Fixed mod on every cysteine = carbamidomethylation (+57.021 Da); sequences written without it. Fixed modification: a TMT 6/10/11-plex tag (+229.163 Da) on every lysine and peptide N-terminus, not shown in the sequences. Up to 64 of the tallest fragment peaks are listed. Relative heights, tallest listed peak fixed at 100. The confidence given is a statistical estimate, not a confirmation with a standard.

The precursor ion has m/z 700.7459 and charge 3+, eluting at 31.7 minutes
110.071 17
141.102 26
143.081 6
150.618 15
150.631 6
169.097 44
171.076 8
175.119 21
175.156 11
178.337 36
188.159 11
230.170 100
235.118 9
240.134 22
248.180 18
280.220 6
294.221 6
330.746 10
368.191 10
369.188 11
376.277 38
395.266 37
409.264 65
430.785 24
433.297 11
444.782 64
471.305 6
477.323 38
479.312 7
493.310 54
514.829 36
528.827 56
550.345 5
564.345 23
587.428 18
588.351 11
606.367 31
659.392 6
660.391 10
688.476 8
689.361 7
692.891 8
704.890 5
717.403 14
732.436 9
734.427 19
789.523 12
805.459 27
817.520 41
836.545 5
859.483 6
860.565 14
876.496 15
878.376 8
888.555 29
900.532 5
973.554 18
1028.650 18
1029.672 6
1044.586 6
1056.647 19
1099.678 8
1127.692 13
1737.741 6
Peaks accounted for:
y1 +K 376.277
y2 +T 477.323
y3 +E 606.367
y4 +Q 734.427
y5 +A 805.459
y6 +A 876.496
y7 +P 973.554
y8 +A 1044.586
b1 +K 587.428
b1(2+) 294.221
b2 +T 688.476
b3 +E 817.520
b3(2+) 409.264
b4 +A 888.555
b4(2+) 444.782
b5(2+) +P 493.310
b6 +A 1056.647
b6(2+) 528.827
b7 +A 1127.692
b7(2+) 564.345
y3-18 588.351
y4-17 717.403
y6-17 859.483
a3 789.523
a4 860.565
a6 1028.650
internal AP-28 141.102
internal AA 143.081
internal AP 169.097
internal APA 240.134
internal PAAQ 368.191
tag ion 230.170
Putative peptide: KTEAPAAPAAQETK (confidence 0.99)
Elemental formula: C84[13C]12H161N20[15N]3O28
Monoisotopic mass: 2099.2195 Da
Backbone bonds with an ion: 13 of 13
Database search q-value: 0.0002
Protein: Brain acid soluble protein 1 (BASP1, P80723)
Position in protein: 150-163
Observed mass: 2099.216 Da
Residues whose order the peaks leave open: none

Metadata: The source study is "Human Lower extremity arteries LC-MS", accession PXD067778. Species sampled: Homo sapiens. Sample details: material: lower extremity artery. The protease here was trypsin. The spectra come from TripleTOF 5600, and fragmentation was by HCD.